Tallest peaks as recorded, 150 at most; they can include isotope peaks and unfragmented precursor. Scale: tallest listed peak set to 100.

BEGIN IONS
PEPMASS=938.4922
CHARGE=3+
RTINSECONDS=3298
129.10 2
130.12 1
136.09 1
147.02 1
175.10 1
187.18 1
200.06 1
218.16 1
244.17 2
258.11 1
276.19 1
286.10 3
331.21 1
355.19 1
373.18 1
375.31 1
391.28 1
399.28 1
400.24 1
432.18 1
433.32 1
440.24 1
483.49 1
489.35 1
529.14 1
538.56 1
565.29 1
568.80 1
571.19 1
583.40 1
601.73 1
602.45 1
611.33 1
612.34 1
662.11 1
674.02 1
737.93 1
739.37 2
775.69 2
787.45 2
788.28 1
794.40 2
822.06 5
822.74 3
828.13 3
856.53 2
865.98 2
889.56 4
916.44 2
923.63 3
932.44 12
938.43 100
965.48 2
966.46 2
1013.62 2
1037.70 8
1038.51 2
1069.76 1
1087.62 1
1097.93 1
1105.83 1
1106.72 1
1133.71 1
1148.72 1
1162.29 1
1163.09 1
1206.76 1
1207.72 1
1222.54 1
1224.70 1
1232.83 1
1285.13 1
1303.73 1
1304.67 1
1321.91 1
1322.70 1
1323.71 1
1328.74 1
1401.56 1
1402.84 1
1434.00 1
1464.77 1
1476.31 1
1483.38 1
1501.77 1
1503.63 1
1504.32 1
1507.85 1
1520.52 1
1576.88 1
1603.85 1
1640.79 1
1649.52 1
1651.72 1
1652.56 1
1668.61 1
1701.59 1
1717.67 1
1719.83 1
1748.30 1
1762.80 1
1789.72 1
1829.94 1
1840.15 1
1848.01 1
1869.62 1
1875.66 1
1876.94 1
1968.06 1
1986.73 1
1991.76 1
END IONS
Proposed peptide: RTLTISDNGVGMTRDEVIDHLGTIAK via the M+1 peak
Confidence: 90%
Modified residues: none
Backbone bonds with an ion: 11 of 25
Residues the ladder does not order: R1-T2, L3-D7, N8-T13, R14-V17, I18-D19
Annotated peaks: 147.02 (y(1)), 200.06 (y(2)-H2O), 218.16 (y(2)), 258.11 (b(2)), 331.21 (y(3)), 432.18 (y(4)), 489.35 (y(5)), 602.45 (y(6)), 674.02 (b(13)++), 739.37 (y(7)), 787.45 (b(7)), 788.28 (b(7) iso1), 794.40 (b(22)+++), 828.13 (b(23)+++), 865.98 (b(24)+++), 889.56 (b(25)+++), 923.63 (b(17)++), 932.44 (prec-H2O+++), 1013.62 (y(19)++), 1037.70 (b(19)++)

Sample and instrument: Protease for the digest: trypsin. Instrument used: Orbitrap Fusion. Fragmentation used: HCD. Fragment m/z values are accurate only to about 0.5.